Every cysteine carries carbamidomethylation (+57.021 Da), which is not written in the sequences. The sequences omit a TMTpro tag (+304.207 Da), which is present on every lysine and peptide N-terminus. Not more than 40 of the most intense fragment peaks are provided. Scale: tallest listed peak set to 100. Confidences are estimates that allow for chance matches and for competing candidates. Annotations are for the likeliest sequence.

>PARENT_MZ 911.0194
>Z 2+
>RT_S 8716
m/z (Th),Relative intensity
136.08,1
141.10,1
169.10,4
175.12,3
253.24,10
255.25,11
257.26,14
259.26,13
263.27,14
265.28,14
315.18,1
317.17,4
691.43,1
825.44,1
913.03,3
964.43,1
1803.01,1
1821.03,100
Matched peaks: 136.08 is immonium Y, 175.12 is y1, 825.44 is b6, 1821.03 is parent
Best match: AYSAGAWAPAVALLR (low, 60%) / something unlisted (low, 40%)

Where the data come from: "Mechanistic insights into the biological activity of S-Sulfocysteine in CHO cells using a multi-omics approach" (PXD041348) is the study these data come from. The sample is from Cricetulus griseus. Conditions of this sample: run type: fraction series; strain: CHO-K1 GS; material: cells; extract: tryptic peptides, high pH reversed-phase fraction; fraction: fraction 4. Protease: trypsin. The spectra were recorded on timsTOF Pro.